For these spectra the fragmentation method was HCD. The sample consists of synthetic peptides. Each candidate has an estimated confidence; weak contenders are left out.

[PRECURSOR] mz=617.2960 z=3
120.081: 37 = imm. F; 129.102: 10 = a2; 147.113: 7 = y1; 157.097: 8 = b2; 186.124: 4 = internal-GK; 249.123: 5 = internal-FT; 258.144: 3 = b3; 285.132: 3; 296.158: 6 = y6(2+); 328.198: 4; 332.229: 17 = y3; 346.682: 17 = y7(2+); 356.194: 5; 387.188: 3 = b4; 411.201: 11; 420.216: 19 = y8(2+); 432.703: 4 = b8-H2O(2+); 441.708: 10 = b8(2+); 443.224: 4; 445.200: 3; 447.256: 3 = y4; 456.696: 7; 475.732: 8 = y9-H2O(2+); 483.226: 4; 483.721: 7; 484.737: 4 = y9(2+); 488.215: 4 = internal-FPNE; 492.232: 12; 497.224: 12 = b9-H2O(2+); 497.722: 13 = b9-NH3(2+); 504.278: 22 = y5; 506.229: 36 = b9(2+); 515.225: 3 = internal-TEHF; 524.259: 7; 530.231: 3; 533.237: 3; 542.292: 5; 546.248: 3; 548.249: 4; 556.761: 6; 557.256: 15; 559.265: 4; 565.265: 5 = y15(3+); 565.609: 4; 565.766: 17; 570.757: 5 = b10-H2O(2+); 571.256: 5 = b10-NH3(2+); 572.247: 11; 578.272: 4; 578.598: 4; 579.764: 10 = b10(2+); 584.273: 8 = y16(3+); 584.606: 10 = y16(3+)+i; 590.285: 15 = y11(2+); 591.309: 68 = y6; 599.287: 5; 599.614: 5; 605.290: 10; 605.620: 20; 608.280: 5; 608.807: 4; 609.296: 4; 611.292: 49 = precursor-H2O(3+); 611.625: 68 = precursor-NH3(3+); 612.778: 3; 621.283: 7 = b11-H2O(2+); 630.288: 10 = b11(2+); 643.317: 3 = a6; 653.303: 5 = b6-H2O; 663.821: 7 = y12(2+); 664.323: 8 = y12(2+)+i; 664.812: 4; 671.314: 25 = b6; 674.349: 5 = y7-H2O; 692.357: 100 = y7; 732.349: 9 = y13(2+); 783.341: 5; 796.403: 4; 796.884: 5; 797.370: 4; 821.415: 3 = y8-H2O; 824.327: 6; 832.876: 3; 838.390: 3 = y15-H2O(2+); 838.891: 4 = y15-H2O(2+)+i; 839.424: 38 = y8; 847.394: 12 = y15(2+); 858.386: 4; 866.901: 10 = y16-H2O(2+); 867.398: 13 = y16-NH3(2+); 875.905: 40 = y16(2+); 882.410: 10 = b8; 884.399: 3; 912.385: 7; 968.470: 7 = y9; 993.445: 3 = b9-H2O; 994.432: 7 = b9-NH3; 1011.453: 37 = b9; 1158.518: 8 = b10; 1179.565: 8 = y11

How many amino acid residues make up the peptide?
Length: 17 residues.

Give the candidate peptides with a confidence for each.
VGTEHFPNEFTSGDGKK, 99%